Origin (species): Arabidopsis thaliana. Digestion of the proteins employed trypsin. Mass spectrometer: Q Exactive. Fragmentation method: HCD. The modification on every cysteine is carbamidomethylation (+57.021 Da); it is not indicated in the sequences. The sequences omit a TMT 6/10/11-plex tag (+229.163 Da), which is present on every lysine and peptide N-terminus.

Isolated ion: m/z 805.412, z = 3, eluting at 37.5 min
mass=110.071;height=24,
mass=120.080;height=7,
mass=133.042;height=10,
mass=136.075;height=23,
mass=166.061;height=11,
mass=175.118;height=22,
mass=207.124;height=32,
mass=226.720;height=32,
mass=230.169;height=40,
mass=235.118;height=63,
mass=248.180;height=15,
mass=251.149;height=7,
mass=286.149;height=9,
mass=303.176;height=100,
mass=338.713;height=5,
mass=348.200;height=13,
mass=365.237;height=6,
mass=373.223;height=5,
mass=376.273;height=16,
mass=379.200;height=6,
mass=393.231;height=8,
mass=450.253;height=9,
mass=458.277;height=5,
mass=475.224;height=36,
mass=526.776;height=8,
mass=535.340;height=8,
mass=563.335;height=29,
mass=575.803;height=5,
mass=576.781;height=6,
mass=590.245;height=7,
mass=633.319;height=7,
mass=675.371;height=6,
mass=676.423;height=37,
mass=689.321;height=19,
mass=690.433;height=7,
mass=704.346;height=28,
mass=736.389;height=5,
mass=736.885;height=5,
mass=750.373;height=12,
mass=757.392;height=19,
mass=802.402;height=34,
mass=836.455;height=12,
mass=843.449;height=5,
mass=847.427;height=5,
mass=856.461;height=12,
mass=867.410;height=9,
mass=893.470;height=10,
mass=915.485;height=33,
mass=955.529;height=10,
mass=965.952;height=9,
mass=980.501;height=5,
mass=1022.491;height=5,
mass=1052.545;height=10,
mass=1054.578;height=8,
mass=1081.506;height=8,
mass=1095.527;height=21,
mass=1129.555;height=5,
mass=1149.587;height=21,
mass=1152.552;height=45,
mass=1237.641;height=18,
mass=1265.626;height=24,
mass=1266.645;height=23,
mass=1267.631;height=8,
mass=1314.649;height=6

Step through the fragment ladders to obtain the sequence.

The neutral mass of the precursor (m/z 805.412, 3+) is 2413.214 Da.

y series, C-terminal end first, starting from the mass of water plus a proton (19.018):
y1 175.118: +156.100 = R
y2 303.176: +128.058 = Q
y4 475.224: +172.048 = perhaps D + G (order unknown)
y5 590.245: +115.021 = maybe D
y6 689.321: +99.076 = V
y7 802.402: +113.081 = L/I
y8 915.485: +113.083 = L/I
y9 1052.545: +137.060 = H
y10 1149.587: +97.042 = P
Remaining mass between the last y ion and MH+: 1264.63 = a gap that this step does not resolve

From the N-terminus, the b series, with one proton (1.007) as its origin:
b1 393.231: +392.224 = Y with the terminal +229.16
b2 450.253: +57.022 = G
b3 563.335: +113.082 = L/I
b4 676.423: +113.088 = L/I
b5 836.455: +160.032 = C(+57.02)
b6 893.470: +57.015 = G
b7 980.501: +87.031 = S
b8 1095.527: +115.026 = D
b9 1152.552: +57.025 = G
b10 1265.626: +113.074 = L/I

So far the sequence reads YGLLCGSDGLPHLLV[gap 115.021][gap 172.048]QR, with masses in place of the unread parts. Mass does not tell L from I, so L stands for either.

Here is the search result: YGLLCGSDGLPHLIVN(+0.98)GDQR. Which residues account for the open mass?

- N(+0.98): calculated 115.027, observed 115.021
- GD: calculated 172.048, observed 172.048
Total: 2413.226 Da calculated, 2413.214 Da from the precursor.

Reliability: almost certain
Peak identities:
175.12,y(1) +R
303.18,y(2) +Q
475.22,y(4) +GD
590.25,y(5) +N(+0.98)
689.32,y(6) +V
802.40,y(7) +I
915.49,y(8) +L
1052.55,y(9) +H
526.78,y(9)^2
1149.59,y(10) +P
393.23,b(1) +Y
450.25,b(2) +G
563.34,b(3) +L
676.42,b(4) +L
836.46,b(5) +C
893.47,b(6) +G
980.50,b(7) +S
1095.53,b(8) +D
1152.55,b(9) +G
1265.63,b(10) +L
750.37,b(12)^2 +PH
286.15,y(2)-NH3
365.24,a(1)
535.34,a(3)
1237.64,a(10)
207.12,internal-PH-CO
235.12,internal-PH
251.15,internal-HL
348.20,internal-LPH
675.37,internal-PHLIVN(+0.98)
110.07,Imm-H
133.04,Imm-C(cam)
136.08,Imm-Y
230.17,cleaved tag
1266.65,b(10)+i
1267.63,b(10)+2i